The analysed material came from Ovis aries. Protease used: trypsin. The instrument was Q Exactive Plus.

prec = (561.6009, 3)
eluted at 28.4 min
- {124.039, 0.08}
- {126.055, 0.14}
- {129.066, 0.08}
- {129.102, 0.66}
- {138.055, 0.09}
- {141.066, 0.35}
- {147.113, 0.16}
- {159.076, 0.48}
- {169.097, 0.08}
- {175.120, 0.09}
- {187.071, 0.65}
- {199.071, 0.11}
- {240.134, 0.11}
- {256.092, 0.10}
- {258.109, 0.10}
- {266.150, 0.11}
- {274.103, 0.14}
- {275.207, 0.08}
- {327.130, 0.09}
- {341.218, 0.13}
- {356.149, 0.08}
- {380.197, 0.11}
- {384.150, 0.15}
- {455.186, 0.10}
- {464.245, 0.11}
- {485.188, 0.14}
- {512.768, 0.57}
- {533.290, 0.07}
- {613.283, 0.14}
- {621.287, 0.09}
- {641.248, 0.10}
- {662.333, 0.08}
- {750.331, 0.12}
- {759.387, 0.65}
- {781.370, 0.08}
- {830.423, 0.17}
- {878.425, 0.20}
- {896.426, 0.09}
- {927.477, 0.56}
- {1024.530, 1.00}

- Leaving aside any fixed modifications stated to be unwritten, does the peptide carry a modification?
  The answer is no.

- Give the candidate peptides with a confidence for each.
  GEAGSEGAPPAPEEEKK - 99%

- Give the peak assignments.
  1024.530	y9+
129.102	y1-H2O+
759.387	y6+
187.071	b2+
512.768	y9++
927.477	y8+
159.076	a2+
830.423	y7+
147.113	y1+
384.150	b5-H2O+
274.103	GSE internal
485.188	PEEE internal
613.283	PEEEK internal
380.197	y6++
464.245	y8++
266.150	APP internal
641.248	b8-H2O+
256.092	GSE-H2O internal
258.109	b3+
621.287	PPAPEE internal
662.333	y5+
169.097	AP internal
129.066	AG internal
275.207	y2+
533.290	y4+